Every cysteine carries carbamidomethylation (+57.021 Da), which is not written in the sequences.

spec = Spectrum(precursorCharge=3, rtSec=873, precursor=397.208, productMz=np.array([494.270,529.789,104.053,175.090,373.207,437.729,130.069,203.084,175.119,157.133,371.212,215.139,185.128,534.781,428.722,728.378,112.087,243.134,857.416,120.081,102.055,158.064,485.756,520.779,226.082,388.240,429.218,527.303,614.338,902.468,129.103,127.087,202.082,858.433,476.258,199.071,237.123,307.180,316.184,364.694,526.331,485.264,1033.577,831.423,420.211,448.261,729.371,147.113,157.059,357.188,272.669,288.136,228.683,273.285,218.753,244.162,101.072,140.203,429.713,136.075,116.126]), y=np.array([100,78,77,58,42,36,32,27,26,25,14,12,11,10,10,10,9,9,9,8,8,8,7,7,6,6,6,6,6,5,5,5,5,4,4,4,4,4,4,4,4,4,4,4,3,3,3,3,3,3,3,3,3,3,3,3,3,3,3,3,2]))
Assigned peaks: 175.12 [y1 +R] | 388.24 [y3 +GR] | 244.16 [y4^2+ +V] | 272.67 [y5^2+ +G] | 316.18 [y6^2+ +S] | 373.21 [y7^2+ +N] | 437.73 [y8^2+ +E] | 494.27 [y9^2+ +L] | 529.79 [y10^2+ +A] | 203.08 [b2 +MA] | 371.21 [y3-NH3] | 527.30 [y5-NH3] | 614.34 [y6-NH3] | 307.18 [y6-H2O^2+] | 728.38 [y7-NH3] | 364.69 [y7-NH3^2+] | 857.42 [y8-NH3] | 428.72 [y8-H2O^2+] | 429.22 [y8-NH3^2+] | 485.26 [y9-H2O^2+] | 485.76 [y9-NH3^2+] | 520.78 [y10-H2O^2+] | 175.09 [a2] | 157.13 [int AL-CO] | 185.13 [int AL] | 202.08 [int NS] | 215.14 [int LE-CO] | 243.13 [int LE] | 102.06 [imm(E)] | 104.05 [imm(M)] | 112.09 [imm(R-NH3)]
Peptide matches: {"MALENSGVGRR": 0.99}
Mods: none | Intensity explained: 81% | Backbone bonds with an ion: 9 of 10 | Precursor neutral mass: 1188.602 Da | Order not fixed by the main ion series: G9-R10

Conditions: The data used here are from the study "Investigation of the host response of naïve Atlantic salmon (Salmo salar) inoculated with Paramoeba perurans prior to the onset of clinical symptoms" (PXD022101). Sample origin: Salmo salar. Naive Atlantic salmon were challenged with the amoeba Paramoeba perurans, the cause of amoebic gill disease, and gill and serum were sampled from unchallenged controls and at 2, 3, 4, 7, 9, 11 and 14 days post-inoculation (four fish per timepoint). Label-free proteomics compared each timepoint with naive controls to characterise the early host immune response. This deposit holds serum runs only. Recorded for this sample: material: blood serum. Digestion was done with trypsin. Mass spectrometer Q Exactive, fragmentation HCD.